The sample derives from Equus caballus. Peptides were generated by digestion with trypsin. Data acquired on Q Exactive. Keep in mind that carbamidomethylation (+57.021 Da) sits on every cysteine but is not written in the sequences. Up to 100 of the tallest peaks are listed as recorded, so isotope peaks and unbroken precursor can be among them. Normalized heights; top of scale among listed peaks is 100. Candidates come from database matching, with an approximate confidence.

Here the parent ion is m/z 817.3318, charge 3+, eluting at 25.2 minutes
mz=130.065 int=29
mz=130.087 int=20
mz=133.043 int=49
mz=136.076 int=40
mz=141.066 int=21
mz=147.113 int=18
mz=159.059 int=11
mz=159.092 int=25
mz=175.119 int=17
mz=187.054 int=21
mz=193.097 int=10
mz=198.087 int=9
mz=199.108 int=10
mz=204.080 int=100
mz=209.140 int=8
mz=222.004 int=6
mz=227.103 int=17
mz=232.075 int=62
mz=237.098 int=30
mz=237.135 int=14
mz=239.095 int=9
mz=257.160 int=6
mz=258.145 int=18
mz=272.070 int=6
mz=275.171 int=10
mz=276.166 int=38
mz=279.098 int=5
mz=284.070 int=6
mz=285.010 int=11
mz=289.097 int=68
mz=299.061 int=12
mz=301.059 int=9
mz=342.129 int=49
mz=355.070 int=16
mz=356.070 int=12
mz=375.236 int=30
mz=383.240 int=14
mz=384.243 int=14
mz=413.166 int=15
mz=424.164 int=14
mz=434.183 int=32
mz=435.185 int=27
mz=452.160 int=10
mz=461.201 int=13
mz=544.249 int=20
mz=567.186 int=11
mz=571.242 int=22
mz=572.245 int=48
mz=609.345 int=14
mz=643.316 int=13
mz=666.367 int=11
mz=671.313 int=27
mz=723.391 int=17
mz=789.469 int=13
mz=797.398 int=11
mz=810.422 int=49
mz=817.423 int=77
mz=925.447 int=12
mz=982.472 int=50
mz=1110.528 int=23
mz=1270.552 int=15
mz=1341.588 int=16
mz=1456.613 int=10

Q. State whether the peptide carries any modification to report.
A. No modification to report.

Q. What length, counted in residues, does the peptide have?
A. 23 residues.

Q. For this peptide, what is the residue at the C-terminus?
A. Arginine, i.e. R.

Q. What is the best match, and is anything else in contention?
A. CAGYDSNPEDACQGDSGGPHVTR
Match confidence: secure

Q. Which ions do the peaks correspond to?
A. a1 (133.04); imm(Y) (136.08); y1 (175.12); int(PE-28) (199.11); a2 (204.08); int(HV-28) (209.14); int(PE) (227.10); b2 (232.08); int(HV) (237.14); y2 (276.17); int(YD) (279.10); b3 (289.10); int(PED) (342.13); y3 (375.24); int(PEDA) (413.17); a4 (424.16); b4 (452.16); b5 (567.19); y5 (609.35); y6 (666.37); y7 (723.39); y8 (810.42); y9 (925.45); y10 (982.47); y11 (1110.53); y12 (1270.55); y13 (1341.59); y14 (1456.61)

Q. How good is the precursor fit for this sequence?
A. The calculated m/z is 817.3292, so the error is +3.1 ppm.

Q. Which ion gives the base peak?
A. The signal at m/z 204.080 is annotated a2: the first 2 residues (CA), charge 1+, minus CO.

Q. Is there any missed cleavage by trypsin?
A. The peptide contains none.

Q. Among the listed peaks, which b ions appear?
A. b2, b3, b4 and b5.